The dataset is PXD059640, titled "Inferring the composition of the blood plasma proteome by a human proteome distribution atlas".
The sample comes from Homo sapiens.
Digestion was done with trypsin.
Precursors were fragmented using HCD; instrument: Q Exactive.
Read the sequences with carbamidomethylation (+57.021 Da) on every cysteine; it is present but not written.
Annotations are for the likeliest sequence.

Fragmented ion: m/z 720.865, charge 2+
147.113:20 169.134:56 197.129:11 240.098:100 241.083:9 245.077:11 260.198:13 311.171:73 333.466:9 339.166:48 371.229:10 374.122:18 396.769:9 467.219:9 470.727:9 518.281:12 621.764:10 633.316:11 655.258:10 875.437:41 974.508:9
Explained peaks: 147.113 y_1+ +K; 260.198 y_2+ +L; 518.281 y_4+ +EE; 633.316 y_5+ +D; 875.437 y_7+ +LE; 974.508 y_8+ +V; 240.098 b_3+ +(fo)-GGP; 339.166 b_4+ +V; 467.219 b_5+ +Q; 371.229 y_3-H2O+; 311.171 a_4+; 169.134 int PV-CO; 197.129 int PV; 245.077 int ED; 374.122 int EDE
Peptide: (fo)-GGPVQVLEDEELK (90%)
Mods: formylation on the N-terminus
Formula: C62H101N15O24
Explained intensity: 89%
Backbone bonds with an ion: 8 of 12